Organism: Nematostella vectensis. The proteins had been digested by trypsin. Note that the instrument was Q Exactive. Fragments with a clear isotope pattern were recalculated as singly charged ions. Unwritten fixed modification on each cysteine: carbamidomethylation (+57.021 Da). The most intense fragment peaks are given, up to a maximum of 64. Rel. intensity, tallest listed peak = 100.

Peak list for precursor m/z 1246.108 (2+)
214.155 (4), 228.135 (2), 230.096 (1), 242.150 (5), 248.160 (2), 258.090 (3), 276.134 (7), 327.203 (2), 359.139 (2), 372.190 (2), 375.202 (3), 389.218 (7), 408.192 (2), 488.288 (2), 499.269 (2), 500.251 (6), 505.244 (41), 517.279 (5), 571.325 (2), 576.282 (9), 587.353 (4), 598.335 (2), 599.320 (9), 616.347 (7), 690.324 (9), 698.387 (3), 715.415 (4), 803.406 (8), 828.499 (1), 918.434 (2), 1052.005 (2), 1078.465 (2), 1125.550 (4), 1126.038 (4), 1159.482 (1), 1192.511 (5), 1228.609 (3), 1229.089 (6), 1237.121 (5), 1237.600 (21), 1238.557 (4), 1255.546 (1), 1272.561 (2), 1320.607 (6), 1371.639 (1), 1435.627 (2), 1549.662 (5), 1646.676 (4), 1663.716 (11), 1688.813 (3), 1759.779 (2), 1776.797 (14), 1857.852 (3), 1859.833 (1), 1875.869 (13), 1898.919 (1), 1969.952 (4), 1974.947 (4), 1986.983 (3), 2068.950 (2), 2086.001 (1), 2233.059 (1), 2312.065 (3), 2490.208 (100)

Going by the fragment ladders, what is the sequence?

Precursor (2+) at m/z 1246.108: neutral mass 2490.201 Da.

We read the y series from the C-terminus, starting from water plus a proton (19.018):
y2 248.160: +229.142 = a mass that would fit K + T
y3 408.192: +160.032 = C(+57.02)
y4 505.244: +97.052 = P
y5 576.282: +71.038 = A
y6 690.324: +114.042 = N
y7 803.406: +113.082 = L/I
y8 918.434: +115.028 = D
y9 1078.465: +160.031 = C(+57.02)
y10 1192.511: +114.046 = N
y11 1320.607: +128.096 = K
y12 1435.627: +115.020 = D
y13 1549.662: +114.035 = N
y14 1663.716: +114.054 = N
y15 1776.797: +113.081 = L/I
y16 1875.869: +99.072 = V
y17 1974.947: +99.078 = V
What remains between the final y ion and the whole peptide (MH+)? 516.26 = residues left unassigned

From the N-terminus, the b series, with one proton (1.007) as its origin:
b2 242.150: +241.143 = a mass that would fit L/I + Q
b3 389.218: +147.068 = F
b4 517.279: +128.061 = Q
b5 616.347: +99.068 = V
b6 715.415: +99.068 = V
b7 828.499: +113.084 = L/I
b? 1688.813: +860.314 = residues left unassigned
b? 1986.983: +298.170 = residues left unassigned

What the steps support is <gap 241.143>FQVVLNNDKNCDLNAPC<gap 229.142>; they leave the rest open. Each L may be isoleucine.

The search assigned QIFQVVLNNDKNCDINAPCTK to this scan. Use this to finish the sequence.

241.143 = QI (calculated 241.143)
229.142 = TK (calculated 229.143)
Its calculated mass is 2490.200 Da, and the precursor gives 2490.201.

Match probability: 99%
Identified fragments: y2 +TK (248.160), y3 +C (408.192), y4 +P (505.244), y5 +A (576.282), y6 +N (690.324), y7 +I (803.406), y8 +D (918.434), y9 +C (1078.465), y10 +N (1192.511), y11 +K (1320.607), y12 +D (1435.627), y13 +N (1549.662), y14 +N (1663.716), y15 +L (1776.797), y16 +V (1875.869), y17 +V (1974.947), y18 2+ +Q (1052.005), b2 +QI (242.150), b3 +F (389.218), b4 +Q (517.279), b5 +V (616.347), b6 +V (715.415), b7 +L (828.499), b14 (1688.813), b17 +INA (1986.983), y14-NH3 (1646.676), y15-NH3 (1759.779), y16-H2O (1857.852), y19-NH3 (2233.059), b3-NH3 (372.190), b4-H2O (499.269), b4-NH3 (500.251), b5-H2O (598.335), b5-NH3 (599.320), b6-NH3 (698.387), b16-NH3 (1898.919), b17-NH3 (1969.952), a2 (214.155), prec-NH3 2+ (1237.600), int(QV) (228.135), int(PC-CO) (230.096), int(PC) (258.090), int(FQ) (276.134), int(QVV) (327.203), int(PCT) (359.139), int(FQV) (375.202), int(IFQV) (488.288)